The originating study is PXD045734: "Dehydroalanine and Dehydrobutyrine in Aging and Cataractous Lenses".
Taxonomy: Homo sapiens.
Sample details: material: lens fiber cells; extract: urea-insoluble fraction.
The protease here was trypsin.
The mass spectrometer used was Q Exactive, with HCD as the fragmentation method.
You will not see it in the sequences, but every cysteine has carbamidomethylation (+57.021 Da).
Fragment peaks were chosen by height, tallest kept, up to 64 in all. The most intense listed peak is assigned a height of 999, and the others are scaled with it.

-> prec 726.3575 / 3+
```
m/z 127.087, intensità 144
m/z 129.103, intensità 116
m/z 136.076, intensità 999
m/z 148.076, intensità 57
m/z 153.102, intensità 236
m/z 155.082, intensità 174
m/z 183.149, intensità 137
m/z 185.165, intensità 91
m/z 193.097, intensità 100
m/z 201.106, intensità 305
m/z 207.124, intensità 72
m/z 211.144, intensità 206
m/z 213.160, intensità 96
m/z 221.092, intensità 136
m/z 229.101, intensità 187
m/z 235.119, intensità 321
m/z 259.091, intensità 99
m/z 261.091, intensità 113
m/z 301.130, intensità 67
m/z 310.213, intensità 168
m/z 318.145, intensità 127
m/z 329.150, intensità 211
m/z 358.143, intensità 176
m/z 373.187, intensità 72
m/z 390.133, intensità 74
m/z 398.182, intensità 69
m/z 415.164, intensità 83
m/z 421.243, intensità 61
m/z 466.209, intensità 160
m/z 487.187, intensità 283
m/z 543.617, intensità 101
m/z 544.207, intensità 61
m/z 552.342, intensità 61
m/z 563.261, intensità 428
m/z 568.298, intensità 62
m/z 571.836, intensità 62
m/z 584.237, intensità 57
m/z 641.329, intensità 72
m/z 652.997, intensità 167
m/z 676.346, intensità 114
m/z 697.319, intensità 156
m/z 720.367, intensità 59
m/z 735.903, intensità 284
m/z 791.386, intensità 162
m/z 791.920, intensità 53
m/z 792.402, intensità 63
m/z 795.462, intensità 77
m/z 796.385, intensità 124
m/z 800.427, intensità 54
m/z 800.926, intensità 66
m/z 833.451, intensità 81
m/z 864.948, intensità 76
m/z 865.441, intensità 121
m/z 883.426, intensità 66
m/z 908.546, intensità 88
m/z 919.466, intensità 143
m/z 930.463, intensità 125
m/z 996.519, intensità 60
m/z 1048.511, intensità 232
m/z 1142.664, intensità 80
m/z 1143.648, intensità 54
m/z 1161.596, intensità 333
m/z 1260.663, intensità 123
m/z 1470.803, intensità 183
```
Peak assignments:
* 329.150 = y2
* 466.209 = y3
* 563.261 = y4
* 676.346 = y5
* 919.466 = y7
* 1048.511 = y8
* 1161.596 = y9
* 1260.663 = y10
* 1470.803 = y12
* 735.903 = y12²⁺
* 800.427 = y13²⁺
* 864.948 = y14²⁺
* 930.463 = y15²⁺
* 652.997 = y16³⁺
* 221.092 = b2
* 318.145 = b3
* 148.076 = y1-H2O
* 791.920 = y13-NH3²⁺
* 193.097 = a2
* 127.087 = internal-GP-CO
* 155.082 = internal-GP
* 183.149 = internal-PL-CO
* 185.165 = internal-LV-CO
* 201.106 = internal-PM-CO
* 207.124 = internal-PH-CO
* 211.144 = internal-PL
* 213.160 = internal-LV
* 229.101 = internal-PM
* 235.119 = internal-PH
* 259.091 = internal-EE
* 261.091 = internal-ME
* 301.130 = internal-HY
* 310.213 = internal-PLV
* 358.143 = internal-PME
* 390.133 = internal-MEE
* 398.182 = internal-PHY
* 415.164 = internal-GPME
* 487.187 = internal-PMEE
* 552.342 = internal-PLVIE
* 584.237 = internal-PMEEP
* 697.319 = internal-PMEEPL
* 136.076 = Y immonium
* 800.926 = y13²⁺ isotope
Proposed sequence: YGPMEEPLVIEKDLPHYF
Confidence: very high
Mods: none
Monoisotopic mass: 2176.0551 Da
Mass error: -2.0 ppm
Matched intensity: 80%
Bonds covered: 13 of 17
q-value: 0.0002
Observed mass: 2176.051 Da